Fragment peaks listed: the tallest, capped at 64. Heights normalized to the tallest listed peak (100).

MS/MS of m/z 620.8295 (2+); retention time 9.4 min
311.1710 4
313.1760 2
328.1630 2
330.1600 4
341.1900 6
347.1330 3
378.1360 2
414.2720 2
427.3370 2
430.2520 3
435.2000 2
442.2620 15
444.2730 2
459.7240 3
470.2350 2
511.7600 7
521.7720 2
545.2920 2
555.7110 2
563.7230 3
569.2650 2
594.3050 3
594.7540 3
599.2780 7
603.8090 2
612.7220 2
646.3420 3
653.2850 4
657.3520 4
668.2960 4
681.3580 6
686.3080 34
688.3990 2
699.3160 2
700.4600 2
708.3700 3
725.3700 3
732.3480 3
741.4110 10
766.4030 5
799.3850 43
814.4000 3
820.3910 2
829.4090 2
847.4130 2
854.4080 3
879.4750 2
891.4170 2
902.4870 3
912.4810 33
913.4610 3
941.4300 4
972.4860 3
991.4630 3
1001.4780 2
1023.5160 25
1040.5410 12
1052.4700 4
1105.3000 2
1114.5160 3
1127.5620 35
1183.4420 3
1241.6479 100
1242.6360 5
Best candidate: ISQLISEEHGK
How sure: 99%
Modifications: none; Error: -1.2 ppm
Fragment matches:
* 341.1900 = y3
* 470.2350 = y4
* 599.2780 = y5
* 686.3080 = y6
* 799.3850 = y7
* 912.4810 = y8
* 1040.5410 = y9
* 1127.5620 = y10
* 442.2620 = b4
* 668.2960 = y6-H2O
* 1023.5160 = y9-NH3
* 511.7600 = y9-H2O++
* 311.1710 = b3-H2O
* 414.2720 = a4

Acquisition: Cleaved with trypsin. MS/MS acquired on timsTOF Pro.